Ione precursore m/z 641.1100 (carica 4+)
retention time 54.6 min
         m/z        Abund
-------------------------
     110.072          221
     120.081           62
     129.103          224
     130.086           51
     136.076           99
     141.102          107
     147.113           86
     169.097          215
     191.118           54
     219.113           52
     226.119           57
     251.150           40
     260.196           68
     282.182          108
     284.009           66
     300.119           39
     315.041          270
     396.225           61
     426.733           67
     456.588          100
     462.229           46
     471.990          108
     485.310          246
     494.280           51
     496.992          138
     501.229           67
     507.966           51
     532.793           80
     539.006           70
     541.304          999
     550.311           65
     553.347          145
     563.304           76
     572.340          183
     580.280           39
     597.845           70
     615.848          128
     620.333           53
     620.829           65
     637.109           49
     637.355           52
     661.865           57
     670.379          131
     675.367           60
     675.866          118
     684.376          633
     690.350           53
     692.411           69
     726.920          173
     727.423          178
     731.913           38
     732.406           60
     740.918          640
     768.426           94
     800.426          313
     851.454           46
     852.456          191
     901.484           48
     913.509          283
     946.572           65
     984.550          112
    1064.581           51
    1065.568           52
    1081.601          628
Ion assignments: 147.113 (y1); 260.196 (y2); 485.310 (y4); 572.340 (y5); 800.426 (y7); 913.509 (y8); 984.550 (y9); 1081.601 (y10); 541.304 (y10²⁺); 597.845 (y11²⁺); 501.229 (b5); 615.848 (b11²⁺); 684.376 (b12²⁺); 456.588 (b12³⁺); 740.918 (b13²⁺); 494.280 (b13³⁺); 550.311 (b15³⁺); 129.103 (y1-H2O); 130.086 (y1-NH3); 1064.581 (y10-NH3); 532.793 (y10-NH3²⁺); 169.097 (b2-NH3); 675.367 (b12-H2O²⁺); 675.866 (b12-NH3²⁺); 731.913 (b13-H2O²⁺); 732.406 (b13-NH3²⁺); 226.119 (int(PQ)); 251.150 (int(HI)); 282.182 (int(IPA)); 396.225 (int(PALN)); 110.072 (imm(H)); 120.081 (imm(F))
Likeliest peptide: KGAEDLLRFTVHIPALNNSPQLK
Estimated probability: 99%
Modifications: none
Molecular formula: C115H189N33O33
Calculated mass: 2560.4126 Da
Matched intensity: 69%
Bond coverage: 11 of 22
Protein match: Sorting nexin-15 (SNX15, Q9NRS6)
Residues: 98-120
Species: Homo sapiens
Order not fixed by the main ion series: K1-D5, L6-V11, P20-Q21

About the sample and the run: This one is from Homo sapiens. Proteolysis was carried out with trypsin. Precursor fragmentation: HCD.